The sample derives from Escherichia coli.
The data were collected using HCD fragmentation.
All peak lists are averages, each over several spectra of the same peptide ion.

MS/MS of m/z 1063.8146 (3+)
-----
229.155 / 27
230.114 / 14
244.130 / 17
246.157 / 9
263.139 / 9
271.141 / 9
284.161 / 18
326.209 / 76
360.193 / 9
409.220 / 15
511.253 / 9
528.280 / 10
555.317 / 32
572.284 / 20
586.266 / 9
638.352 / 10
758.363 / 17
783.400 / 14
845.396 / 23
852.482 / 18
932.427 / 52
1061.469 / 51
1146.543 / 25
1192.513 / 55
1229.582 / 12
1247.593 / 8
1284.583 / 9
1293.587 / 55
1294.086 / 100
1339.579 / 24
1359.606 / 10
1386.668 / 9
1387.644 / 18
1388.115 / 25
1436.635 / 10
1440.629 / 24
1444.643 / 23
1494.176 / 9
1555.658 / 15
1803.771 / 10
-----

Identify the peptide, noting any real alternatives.
TTVNGMPALRETDTFDTFMESSWYYAR
ID confidence: 0.99

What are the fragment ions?
246.16 y2, 271.14 internal VNG, 284.16 b3-H2O, 409.22 y3, 572.28 y4, 586.27 b6-H2O, 758.36 y5, 845.40 y6, 932.43 y7, 1061.47 y8, 1192.51 y9, 1284.58 y21-H2O++, 1293.59 y21++, 1294.09 y21++ isotope, 1339.58 y10, 1386.67 b13, 1440.63 y11, 1444.64 y24++, 1494.18 y25++, 1555.66 y12, 1803.77 y14

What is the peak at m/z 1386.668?
mz=1386.668; ion=b13; description=the first 13 residues (TTVNGMPALRETD), charge 1+

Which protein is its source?
Leucine--tRNA ligase (leuS, P07813), residues 476 to 502.

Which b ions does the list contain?
b13.